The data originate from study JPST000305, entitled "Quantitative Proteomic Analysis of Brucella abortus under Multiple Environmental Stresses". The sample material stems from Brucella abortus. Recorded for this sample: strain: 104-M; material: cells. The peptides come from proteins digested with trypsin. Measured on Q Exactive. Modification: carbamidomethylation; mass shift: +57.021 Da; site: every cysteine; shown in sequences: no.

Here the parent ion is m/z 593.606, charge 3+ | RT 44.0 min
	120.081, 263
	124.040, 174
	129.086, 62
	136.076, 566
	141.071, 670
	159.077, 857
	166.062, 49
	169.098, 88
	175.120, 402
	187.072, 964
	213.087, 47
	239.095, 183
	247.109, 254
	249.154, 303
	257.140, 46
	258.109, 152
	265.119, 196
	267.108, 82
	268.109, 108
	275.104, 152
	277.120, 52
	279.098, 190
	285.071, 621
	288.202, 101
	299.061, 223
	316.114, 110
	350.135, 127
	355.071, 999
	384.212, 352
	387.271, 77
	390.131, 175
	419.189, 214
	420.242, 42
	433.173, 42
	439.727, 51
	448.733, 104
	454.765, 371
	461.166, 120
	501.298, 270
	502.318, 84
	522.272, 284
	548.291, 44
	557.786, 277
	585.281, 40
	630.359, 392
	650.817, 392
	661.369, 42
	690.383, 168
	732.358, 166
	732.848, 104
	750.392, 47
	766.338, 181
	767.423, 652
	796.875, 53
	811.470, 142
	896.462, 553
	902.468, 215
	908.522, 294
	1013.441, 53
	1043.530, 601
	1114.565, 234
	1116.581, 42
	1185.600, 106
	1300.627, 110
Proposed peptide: GEEYDAAFEHENVIR, 99%
Elemental formula: C77H111N21O28 | From protein: Molybdopterin synthase sulfur carrier subunit (moaD, Q57E43) | Position in protein: 42-56 | Species: Brucella abortus
Fragment ions: immonium F (120.081), immonium Y (136.076), a2 (159.077), y1 (175.120), b2 (187.072), int(DAA) (258.109), int(EH) (267.108), int(FE) (277.120), int(YD) (279.098), y2 (288.202), b3 (316.114), int(YDA) (350.135), y6 2+ (384.212), y3 (387.271), y7-H2O 2+ (439.727), y7 2+ (448.733), b4-H2O (461.166), y8 2+ (522.272), y9 2+ (557.786), y5 (630.359), y11 2+ (650.817), y12 2+ (732.358), y6-NH3 (750.392), y6 (767.423), y13 2+ (796.875), y7 (896.462), y8 (1043.530), y9 (1114.565), y10 (1185.600), y11 (1300.627)